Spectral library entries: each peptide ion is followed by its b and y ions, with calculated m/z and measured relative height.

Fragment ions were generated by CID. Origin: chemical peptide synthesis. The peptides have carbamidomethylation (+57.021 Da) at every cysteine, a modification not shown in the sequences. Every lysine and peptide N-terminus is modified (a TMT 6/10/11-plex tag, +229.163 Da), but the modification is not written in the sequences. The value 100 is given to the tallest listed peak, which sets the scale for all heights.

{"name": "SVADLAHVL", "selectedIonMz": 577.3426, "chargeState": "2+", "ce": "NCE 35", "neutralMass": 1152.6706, "MZ": [368.229, 462.261, 511.795, 552.350, 602.335, 715.419, 786.456, 923.515], "height": [4, 100, 81, 5, 12, 4, 31, 2], "assignment": ["y3", "b7(2+)", "b8(2+)", "y5", "b4", "b5", "b6", "b7"]}

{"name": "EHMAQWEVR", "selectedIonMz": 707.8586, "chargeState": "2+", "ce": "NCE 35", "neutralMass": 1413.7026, "MZ": [274.187, 295.158, 349.678, 359.213, 394.706, 403.230, 413.708, 460.226, 496.272, 506.747, 528.756, 571.269, 589.309, 620.803, 627.312, 698.349, 717.368, 788.405, 826.408, 919.445, 1012.487, 1056.504, 1141.530, 1240.598], "height": [34, 1, 1, 36, 1, 5, 10, 8, 18, 7, 12, 26, 47, 11, 17, 100, 3, 37, 36, 32, 11, 79, 98, 33], "assignment": ["y2", "y4(2+)", "b4(2+)", "b1", "y6(2+)", "y3", "b5(2+)", "y7(2+)", "b2", "b6(2+)", "y8(2+)", "b7(2+)", "y4", "b8(2+)", "b3", "b4", "y5", "y6", "b5", "y7", "b6", "y8", "b7", "b8"]}

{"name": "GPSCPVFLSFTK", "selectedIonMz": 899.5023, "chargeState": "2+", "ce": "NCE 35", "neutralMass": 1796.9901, "MZ": [287.192, 376.276, 384.244, 471.276, 477.323, 535.826, 624.392, 631.307, 664.368, 711.424, 728.360, 756.410, 824.508, 827.428, 971.576, 974.497, 1070.645, 1087.581, 1167.698, 1174.613, 1321.681, 1327.728, 1414.760, 1422.729, 1511.813], "height": [7, 25, 1, 11, 24, 8, 26, 43, 1, 68, 5, 7, 47, 43, 51, 48, 7, 41, 100, 21, 9, 13, 3, 16, 19], "assignment": ["b1", "y1", "b2", "b3", "y2", "y7(2+)", "y3", "b4", "y9(2+)", "y4", "b5", "y11(2+)", "y5", "b6", "y6", "b7", "y7", "b8", "y8", "b9", "b10", "y9", "y10", "b11", "y11"]}

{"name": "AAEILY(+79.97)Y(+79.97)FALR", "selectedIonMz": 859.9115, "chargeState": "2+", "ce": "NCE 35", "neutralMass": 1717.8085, "MZ": [288.203, 301.207, 359.240, 372.244, 375.173, 496.688, 501.287, 506.309, 553.230, 609.772, 614.371, 674.293, 709.811, 727.455, 749.338, 970.485, 992.368, 1105.452, 1213.515, 1218.536, 1347.579, 1360.583, 1418.616, 1431.620, 1544.704], "height": [21, 27, 19, 38, 9, 5, 100, 17, 30, 11, 65, 18, 29, 68, 36, 29, 36, 51, 30, 76, 12, 25, 38, 40, 39], "assignment": ["y2", "b1", "y3", "b2", "y5(2+)", "y6(2+)", "b3", "y4", "y7(2+)", "y8(2+)", "b4", "y9(2+)", "y10(2+)", "b5", "y5", "b6", "y6", "y7", "b7", "y8", "y9", "b8", "y10", "b9", "b10"]}

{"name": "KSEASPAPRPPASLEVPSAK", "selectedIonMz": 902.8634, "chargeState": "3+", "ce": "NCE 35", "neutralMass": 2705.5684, "MZ": [376.276, 430.258, 447.313, 486.800, 530.316, 534.345, 565.835, 587.428, 613.861, 614.361, 631.398, 662.887, 674.460, 691.911, 730.466, 788.964, 803.503, 824.483, 859.509, 867.999, 873.509, 874.540, 917.025, 924.541, 952.544, 961.572, 972.593, 989.062, 1017.065, 1038.596, 1058.625, 1059.625, 1060.581, 1129.662, 1130.662, 1166.157, 1226.714, 1324.767, 1382.816, 1647.958, 1648.958], "height": [20, 5, 8, 12, 15, 8, 12, 12, 8, 8, 75, 25, 8, 45, 32, 27, 27, 10, 25, 15, 30, 20, 8, 8, 45, 20, 5, 100, 18, 40, 10, 12, 40, 12, 20, 22, 2, 20, 5, 8, 5], "assignment": ["y1", "y6(2+)", "y2", "y7(2+)", "y8(2+)", "y3", "y9(2+)", "b1", "b8(2+)", "y10(2+)", "y4", "y11(2+)", "b2", "b9(2+)", "y5", "b11(2+)", "b3", "b12(2+)", "y6", "b13(2+)", "y15(2+)", "b4", "y16(2+)", "b14(2+)", "y17(2+)", "b5", "y7", "b15(2+)", "y18(2+)", "b16(2+)", "b6", "y8", "y19(2+)", "b7", "y9", "b19(2+)", "b8", "y11", "b9", "b12", "y14"]}

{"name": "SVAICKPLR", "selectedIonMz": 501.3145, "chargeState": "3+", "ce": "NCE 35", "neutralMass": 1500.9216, "MZ": [175.119, 288.203, 317.202, 371.760, 385.256, 416.271, 451.776, 487.308, 508.318, 543.836, 559.344, 593.371, 600.392, 607.870, 664.412, 742.514, 760.422, 902.544], "height": [13, 2, 5, 7, 15, 7, 5, 23, 2, 12, 100, 13, 10, 5, 48, 2, 2, 2], "assignment": ["y1", "y2", "b1", "y4(2+)", "y3", "b2", "y5(2+)", "b3", "y6(2+)", "y7(2+)", "b6(2+)", "y8(2+)", "b4", "b7(2+)", "b8(2+)", "y4", "b5", "y5"]}

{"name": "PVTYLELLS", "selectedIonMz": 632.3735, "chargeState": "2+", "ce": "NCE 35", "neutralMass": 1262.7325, "MZ": [219.134, 574.345, 803.486, 932.529, 1045.613], "height": [10, 20, 10, 40, 100], "assignment": ["y2", "y5", "b5", "b6", "b7"]}

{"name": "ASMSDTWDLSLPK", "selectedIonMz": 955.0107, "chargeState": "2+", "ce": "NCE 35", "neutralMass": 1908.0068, "MZ": [301.207, 376.276, 388.239, 473.328, 519.280, 586.413, 606.312, 673.445, 721.339, 786.529, 804.911, 822.386, 901.556, 1008.466, 1087.635, 1123.493, 1188.683, 1236.577, 1303.710, 1323.609, 1390.742, 1436.693, 1521.782, 1533.746, 1608.814], "height": [3, 12, 4, 100, 6, 12, 5, 17, 56, 56, 2, 11, 12, 9, 7, 70, 34, 20, 5, 23, 8, 32, 3, 1, 5], "assignment": ["b1", "y1", "b2", "y2", "b3", "y3", "b4", "y4", "b5", "y5", "y12(2+)", "b6", "y6", "b7", "y7", "b8", "y8", "b9", "y9", "b10", "y10", "b11", "y11", "b12", "y12"]}

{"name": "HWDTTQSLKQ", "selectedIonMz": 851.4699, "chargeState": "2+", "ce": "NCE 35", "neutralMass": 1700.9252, "MZ": [367.229, 504.334, 553.308, 599.806, 617.418, 668.335, 704.450, 769.383, 778.435, 832.509, 870.431, 933.557, 998.489, 1034.604, 1085.521, 1149.631, 1198.605, 1335.711], "height": [22, 15, 9, 1, 8, 92, 17, 11, 100, 9, 3, 10, 12, 86, 5, 28, 6, 37], "assignment": ["b1", "y2", "b2", "b8(2+)", "y3", "b3", "y4", "b4", "b9(2+)", "y5", "b5", "y6", "b6", "y7", "b7", "y8", "b8", "y9"]}

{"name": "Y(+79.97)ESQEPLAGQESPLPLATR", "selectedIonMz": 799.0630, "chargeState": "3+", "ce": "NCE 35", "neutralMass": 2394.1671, "MZ": [276.167, 347.204, 384.242, 427.758, 460.288, 473.200, 492.280, 556.309, 557.341, 584.820, 602.242, 620.338, 670.425, 676.880, 689.274, 725.407, 767.477, 789.928, 817.333, 853.957, 854.509, 946.376, 961.995, 983.552, 1043.428, 1111.611, 1156.512, 1168.632, 1227.550, 1239.669, 1284.571, 1412.630, 1541.672, 1628.704, 1838.841], "height": [5, 6, 2, 1, 3, 11, 1, 8, 39, 14, 6, 11, 7, 2, 7, 36, 100, 23, 8, 5, 45, 70, 5, 21, 4, 8, 18, 18, 24, 9, 7, 2, 2, 2, 1], "assignment": ["y2", "y3", "y7(2+)", "y8(2+)", "y4", "b1", "y9(2+)", "y10(2+)", "y5", "y11(2+)", "b2", "y12(2+)", "y6", "y13(2+)", "b3", "y14(2+)", "y7", "y15(2+)", "b4", "y16(2+)", "y8", "b5", "y18(2+)", "y9", "b6", "y10", "b7", "y11", "b8", "y12", "b9", "b10", "b11", "b12", "b14"]}

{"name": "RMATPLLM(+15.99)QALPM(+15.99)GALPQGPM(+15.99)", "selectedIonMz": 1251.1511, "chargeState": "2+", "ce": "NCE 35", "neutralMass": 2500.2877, "MZ": [545.239, 588.349, 658.323, 689.397, 899.533, 922.493, 979.035, 1012.617, 1027.562, 1030.470, 1091.591, 1120.102, 1143.554, 1159.653, 1168.628, 1358.749, 1471.833, 1843.979, 1957.063], "height": [71, 6, 12, 18, 12, 12, 24, 18, 12, 59, 24, 29, 6, 12, 12, 12, 100, 6, 47], "assignment": ["y5", "b3", "y6", "b4", "b6", "b15(2+)", "b16(2+)", "b7", "b17(2+)", "y10", "b18(2+)", "b19(2+)", "y11", "b8", "b20(2+)", "b10", "b11", "b15", "b16"]}

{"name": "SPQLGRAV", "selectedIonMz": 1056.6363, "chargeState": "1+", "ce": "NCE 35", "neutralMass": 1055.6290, "MZ": [317.202, 345.224, 402.246, 515.330, 542.314, 643.389, 655.398, 712.419, 740.441, 868.520, 939.557], "height": [6, 1, 3, 9, 26, 2, 38, 21, 55, 100, 51], "assignment": ["b1", "y3", "y4", "y5", "b3", "y6", "b4", "b5", "y7", "b6", "b7"]}

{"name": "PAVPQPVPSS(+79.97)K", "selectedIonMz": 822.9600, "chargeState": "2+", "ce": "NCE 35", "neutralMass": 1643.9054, "MZ": [376.276, 398.260, 497.328, 543.274, 574.799, 594.381, 630.306, 659.852, 722.440, 727.359, 826.427, 918.561, 923.480, 1015.614, 1051.539, 1102.646, 1148.591, 1247.660, 1269.644, 1318.697], "height": [19, 28, 100, 2, 2, 2, 6, 1, 22, 29, 1, 38, 15, 2, 23, 1, 42, 3, 3, 2], "assignment": ["y1", "b2", "b3", "y2", "y8(2+)", "b4", "y3", "y10(2+)", "b5", "y4", "y5", "b7", "y6", "b8", "y7", "b9", "y8", "y9", "b10", "y10"]}

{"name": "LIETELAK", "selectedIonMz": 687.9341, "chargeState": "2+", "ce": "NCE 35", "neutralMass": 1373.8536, "MZ": [343.254, 345.223, 376.276, 395.747, 447.313, 456.338, 560.397, 585.381, 790.487, 815.471, 919.530, 928.555, 999.592, 1032.614], "height": [99, 5, 93, 1, 52, 57, 70, 92, 94, 67, 93, 61, 70, 100], "assignment": ["b1", "y4(2+)", "y1", "y5(2+)", "y2", "b2", "y3", "b3", "y5", "b5", "y6", "b6", "b7", "y7"]}